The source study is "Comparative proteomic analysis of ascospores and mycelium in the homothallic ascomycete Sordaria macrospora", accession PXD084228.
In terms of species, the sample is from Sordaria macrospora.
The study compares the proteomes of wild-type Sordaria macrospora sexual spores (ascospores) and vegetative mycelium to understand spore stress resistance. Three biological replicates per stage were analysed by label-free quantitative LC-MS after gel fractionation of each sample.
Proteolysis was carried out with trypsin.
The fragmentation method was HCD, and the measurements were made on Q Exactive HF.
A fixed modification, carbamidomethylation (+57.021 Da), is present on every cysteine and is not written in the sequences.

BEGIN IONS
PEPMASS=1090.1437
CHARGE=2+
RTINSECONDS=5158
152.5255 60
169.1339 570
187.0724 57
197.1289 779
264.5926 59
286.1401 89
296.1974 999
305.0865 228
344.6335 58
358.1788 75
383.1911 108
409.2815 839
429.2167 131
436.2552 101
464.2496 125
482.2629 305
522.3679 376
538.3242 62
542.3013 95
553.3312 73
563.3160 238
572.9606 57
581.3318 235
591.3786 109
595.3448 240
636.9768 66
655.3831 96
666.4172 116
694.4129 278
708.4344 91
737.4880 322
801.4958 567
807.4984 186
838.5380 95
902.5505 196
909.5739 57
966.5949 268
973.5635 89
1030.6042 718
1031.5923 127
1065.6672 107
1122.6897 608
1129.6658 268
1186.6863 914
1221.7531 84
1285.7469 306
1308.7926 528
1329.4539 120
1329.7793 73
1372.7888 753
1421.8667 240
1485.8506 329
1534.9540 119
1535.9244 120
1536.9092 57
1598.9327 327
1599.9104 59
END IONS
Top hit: EGVPVVLISVGVGATPLM(+15.99)AILK (confidence 99%)
Modified residues: oxidation on M18 | Calculated mass: 2178.2698 Da | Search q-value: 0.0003 | Species: Sordaria macrospora | Observed mass: 2178.273 Da
Fragment assignments: 296.1974 = internal-VPV, 1186.6863 = y12, 409.2815 = internal-PVVL, 197.1289 = internal-VP, 1372.7888 = y14, 1030.6042 = y10, 1122.6897 = y12-CH4SO, 169.1339 = internal-VP-CO, 801.4958 = y7, 1308.7926 = y14-CH4SO, 522.3679 = internal-PVVLI, 1485.8506 = y15, 1598.9327 = y16, 737.4880 = y7-CH4SO, 1285.7469 = y13, 482.2629 = b5, 694.4129 = b7, 1129.6658 = y11, 966.5949 = y10-CH4SO, 1421.8667 = y15-CH4SO, 563.3160 = b6-H2O, 581.3318 = b6, 902.5505 = y8, 807.4984 = b8, 429.2167 = internal-PLM(+15.99)A, 464.2496 = b5-H2O, 1534.9540 = y16-CH4SO, 666.4172 = a7, 383.1911 = b4, 1065.6672 = y11-CH4SO, 655.3831 = internal-PLM(+15.99)AIL, 838.5380 = y8-CH4SO, 542.3013 = internal-PLM(+15.99)AI, 286.1401 = b3, 973.5635 = y9, 1221.7531 = y13-CH4SO, 358.1788 = internal-PLM(+15.99), 553.3312 = a6, 909.5739 = y9-CH4SO, 187.0724 = b2